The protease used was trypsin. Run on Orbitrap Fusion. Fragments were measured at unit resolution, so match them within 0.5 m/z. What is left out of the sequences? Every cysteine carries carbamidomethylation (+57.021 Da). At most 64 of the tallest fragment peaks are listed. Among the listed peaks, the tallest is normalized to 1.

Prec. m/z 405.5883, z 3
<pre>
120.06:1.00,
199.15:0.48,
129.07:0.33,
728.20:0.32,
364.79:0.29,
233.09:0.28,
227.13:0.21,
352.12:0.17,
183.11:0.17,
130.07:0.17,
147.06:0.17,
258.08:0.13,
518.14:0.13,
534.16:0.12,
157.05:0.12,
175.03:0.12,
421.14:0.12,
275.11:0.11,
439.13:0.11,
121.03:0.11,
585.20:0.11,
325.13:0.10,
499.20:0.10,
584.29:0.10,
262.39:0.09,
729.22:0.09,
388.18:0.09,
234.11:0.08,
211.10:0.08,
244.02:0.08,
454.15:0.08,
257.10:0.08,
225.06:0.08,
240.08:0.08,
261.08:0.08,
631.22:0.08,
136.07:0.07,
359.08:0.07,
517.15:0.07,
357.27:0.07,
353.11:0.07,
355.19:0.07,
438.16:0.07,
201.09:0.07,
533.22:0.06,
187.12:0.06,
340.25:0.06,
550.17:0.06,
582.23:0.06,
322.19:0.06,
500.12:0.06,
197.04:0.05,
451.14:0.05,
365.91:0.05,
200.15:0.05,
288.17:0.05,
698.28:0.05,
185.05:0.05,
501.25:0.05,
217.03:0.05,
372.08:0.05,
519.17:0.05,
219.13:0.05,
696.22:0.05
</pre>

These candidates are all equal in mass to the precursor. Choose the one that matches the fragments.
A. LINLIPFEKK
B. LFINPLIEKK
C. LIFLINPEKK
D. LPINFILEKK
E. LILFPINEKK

Select E (LILFPINEKK).

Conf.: 99%
Assigned peaks: 120.06 -> immonium F, 129.07 -> y1-H2O, 147.06 -> y1, 199.15 -> a2, 211.10 -> y5+++, 227.13 -> b2, 257.10 -> y2-H2O, 258.08 -> y2-NH3, 275.11 -> y2, 322.19 -> b3-H2O, 364.79 -> y6++, 438.16 -> y7++, 518.14 -> y4, 519.17 -> y4 isotope, 584.29 -> b5, 631.22 -> y5, 728.20 -> y6, 729.22 -> y6 isotope